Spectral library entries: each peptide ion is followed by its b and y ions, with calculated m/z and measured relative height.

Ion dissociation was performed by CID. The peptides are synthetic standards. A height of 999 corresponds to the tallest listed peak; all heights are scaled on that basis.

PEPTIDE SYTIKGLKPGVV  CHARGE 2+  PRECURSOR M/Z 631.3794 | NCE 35
217.155/17 <y2>|251.103/52 <b2>|274.176/34 <y3>|325.679/34 <b6++>|335.218/52 <y7++>|352.150/293 <b3>|
371.229/379 <y4>|382.221/172 <b7++>|399.266/86 <y8++>|446.269/52 <b8++>|455.808/69 <y9++>|465.234/121 <b4>|
494.795/34 <b9++>|499.324/258 <y5>|506.332/344 <y10++>|523.306/52 <b10++>|572.840/568 <b11++>|587.863/413 <y11++>|
593.329/517 <b5>|612.408/534 <y6>|650.351/34 <b6>|669.429/999 <y7>|763.435/517 <b7>|797.524/482 <y8>|
891.530/396 <b8>|910.608/190 <y9>|1011.656/69 <y10>|1045.604/52 <b10>

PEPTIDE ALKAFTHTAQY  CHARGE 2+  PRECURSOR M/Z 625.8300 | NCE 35
185.128/20 <b2>|310.140/110 <y2>|313.223/40 <b3>|381.177/30 <y3>|384.261/170 <b4>|385.221/20 <b7++>|
434.203/120 <y7++>|435.745/40 <b8++>|471.264/60 <b9++>|482.225/80 <y4>|531.329/190 <b5>|533.769/480 <y9++>|
535.293/999 <b10++>|590.311/80 <y10++>|619.283/70 <y5>|632.377/30 <b6>|720.331/220 <y6>|769.436/170 <b7>|
867.400/250 <y7>|870.483/140 <b8>|938.437/400 <y8>|941.520/320 <b9>|1066.532/70 <y9>|1069.579/40 <b10>

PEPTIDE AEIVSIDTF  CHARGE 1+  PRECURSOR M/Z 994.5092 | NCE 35
314.171/90 <b3>|382.161/50 <y3>|413.239/160 <b4>|495.245/40 <y4>|500.271/190 <b5>|582.277/290 <y5>|
613.356/420 <b6>|681.345/230 <y6>|728.383/420 <b7>|794.429/130 <y7>|829.430/999 <b8>

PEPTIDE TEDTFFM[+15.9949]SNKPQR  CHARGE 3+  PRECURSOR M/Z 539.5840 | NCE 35
231.098/100 <b2>|346.124/20 <b3>|400.230/10 <y3>|438.721/10 <y7++>|447.172/20 <b4>|512.256/90 <y8++>|
528.325/70 <y4>|585.790/40 <y9++>|636.314/90 <y10++>|693.827/999 <y11++>|758.348/30 <y12++>

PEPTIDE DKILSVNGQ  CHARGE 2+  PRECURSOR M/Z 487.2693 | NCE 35
147.076/20 <y1>|204.098/40 <y2>|244.129/50 <b2>|318.141/220 <y3>|357.213/90 <b3>|417.209/90 <y4>|
470.297/999 <b4>|504.241/869 <y5>|557.329/150 <b5>|617.325/110 <y6>|656.398/400 <b6>|730.409/100 <y7>|
770.441/70 <b7>|827.462/50 <b8>

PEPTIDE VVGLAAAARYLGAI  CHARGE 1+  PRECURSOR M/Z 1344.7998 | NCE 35
440.287/30 <b5>|511.324/90 <b6>|536.308/50 <y5>|582.361/150 <b7>|653.398/130 <b8>|692.409/90 <y6>|
763.446/180 <y7>|809.499/689 <b9>|834.483/130 <y8>|905.520/150 <y9>|972.562/230 <b10>|976.557/130 <y10>|
1085.647/190 <b11>|1089.641/110 <y11>|1142.668/280 <b12>|1146.663/170 <y12>|1213.705/999 <b13>|1245.731/50 <y13>

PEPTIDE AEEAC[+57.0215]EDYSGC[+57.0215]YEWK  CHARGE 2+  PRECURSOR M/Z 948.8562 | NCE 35
330.130/50 <b3>|333.192/180 <y2>|401.167/80 <b4>|462.235/120 <y3>|561.197/100 <b5>|625.298/310 <y4>|
690.240/120 <b6>|748.776/90 <y11++>|784.295/140 <y12++>|785.329/190 <y5>|805.267/250 <b7>|842.350/749 <y6>|
848.816/240 <y13++>|913.338/30 <y14++>|929.382/999 <y7>|968.330/250 <b8>|1055.362/270 <b9>|1092.446/500 <y8>|
1112.384/60 <b10>|1207.472/629 <y9>|1272.414/190 <b11>|1336.515/460 <y10>|1435.478/160 <b12>|1496.546/370 <y11>|
1564.520/310 <b13>|1567.583/200 <y12>|1696.625/20 <y13>|1750.600/160 <b14>

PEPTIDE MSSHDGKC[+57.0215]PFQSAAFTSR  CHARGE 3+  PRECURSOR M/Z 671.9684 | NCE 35
219.080/32 <b2>|262.151/32 <y2>|306.112/32 <b3>|308.113/21 <b6++>|326.674/21 <y6++>|363.199/84 <y3>|
370.190/21 <y7++>|434.220/53 <y8++>|443.171/158 <b4>|452.176/74 <b8++>|500.702/74 <b9++>|507.754/200 <y9++>|
510.267/337 <y4>|556.280/368 <y10++>|558.198/515 <b5>|574.237/421 <b10++>|581.304/641 <y5>|615.219/168 <b6>|
636.296/410 <y11++>|638.266/484 <b11++>|652.341/463 <y6>|700.343/84 <y12++>|717.300/252 <b13++>|728.854/568 <y13++>|
739.373/999 <y7>|743.314/168 <b7>|752.819/95 <b14++>|786.367/579 <y14++>|826.353/32 <b15++>|854.897/179 <y15++>|
867.432/484 <y8>|876.877/95 <b16++>|898.413/221 <y16++>|903.345/74 <b8>|920.393/42 <b17++>|941.929/284 <y17++>|
1014.500/147 <y9>|1111.553/231 <y10>|1147.466/95 <b10>|1271.584/42 <y11>

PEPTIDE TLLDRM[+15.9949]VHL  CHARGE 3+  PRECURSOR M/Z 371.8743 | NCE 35
215.139/130 <b2>|336.187/20 <y5++>|393.700/60 <y6++>|450.242/999 <y7++>|491.761/20 <b8++>|506.784/120 <y8++>

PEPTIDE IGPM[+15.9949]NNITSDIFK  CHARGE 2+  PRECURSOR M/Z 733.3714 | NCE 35
294.181/50 <y2>|407.265/50 <y3>|415.201/20 <b4>|522.292/20 <y4>|529.244/10 <b5>|599.792/20 <y10++>|
609.324/80 <y5>|643.287/20 <b6>|648.319/999 <y11++>|676.829/300 <y12++>|710.372/170 <y6>|756.371/20 <b7>|
823.456/90 <y7>|857.419/10 <b8>|937.499/60 <y8>|1051.542/80 <y9>|1059.478/60 <b10>|1172.562/30 <b11>|
1198.577/10 <y10>|1319.630/20 <b12>

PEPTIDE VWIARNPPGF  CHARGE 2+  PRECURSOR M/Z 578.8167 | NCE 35
166.086/30 <y1>|223.108/20 <y2>|286.155/649 <b2>|320.160/180 <y3>|370.714/30 <b6++>|399.239/180 <b3>|
417.213/959 <y4>|419.240/60 <b7++>|436.243/170 <y8++>|467.767/160 <b8++>|470.276/90 <b4>|496.277/320 <b9++>|
529.283/140 <y9++>|531.256/260 <y5>|626.377/310 <b5>|687.357/200 <y6>|740.420/769 <b6>|758.394/599 <y7>|
837.473/160 <b7>|871.478/999 <y8>|991.547/70 <b9>

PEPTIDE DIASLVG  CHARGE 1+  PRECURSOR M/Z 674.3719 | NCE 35
300.155/20 <b3>|375.224/10 <y4>|387.187/20 <b4>|446.261/10 <y5>|500.271/240 <b5>|599.340/999 <b6>

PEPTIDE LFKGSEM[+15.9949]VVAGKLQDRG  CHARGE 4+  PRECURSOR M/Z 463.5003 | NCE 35
232.140/20 <y2>|261.160/50 <b2>|294.659/20 <y5++>|315.182/110 <y9+++>|347.167/10 <y3>|348.205/40 <y10+++>|
358.706/30 <y6++>|387.217/270 <y7++>|389.255/20 <b3>|397.217/160 <y11+++>|405.197/270 <b7++>|422.735/999 <y8++>|
440.231/20 <y12+++>|446.276/240 <b4>|454.731/220 <b8++>|472.270/709 <y9++>|475.226/30 <y4>|488.249/20 <y14+++>|
504.265/70 <b9++>|521.804/340 <y10++>|530.947/629 <y15+++>|533.308/20 <b5>|539.784/40 <b10++>|540.620/20 <b15+++>|
568.294/20 <b11++>|579.970/649 <y16+++>|588.310/60 <y5>|592.654/10 <b16+++>|595.322/40 <y11++>|632.342/10 <b12++>|
662.351/40 <b6>|731.870/30 <y14++>|773.426/20 <y7>|809.386/90 <b7>|810.427/50 <b15++>|908.455/70 <b8>

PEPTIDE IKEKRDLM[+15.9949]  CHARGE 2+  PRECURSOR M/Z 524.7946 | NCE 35
166.053/141 <y1>|242.186/192 <b2>|275.636/10 <y4++>|279.137/212 <y2>|371.229/252 <b3>|385.730/121 <b6++>|
394.164/50 <y3>|404.205/91 <y6++>|442.272/424 <b7++>|468.253/797 <y7++>|499.324/71 <b4>|550.265/131 <y4>|
655.425/61 <b5>|678.360/424 <y5>|770.452/383 <b6>|807.403/999 <y6>|883.536/282 <b7>|935.498/30 <y7>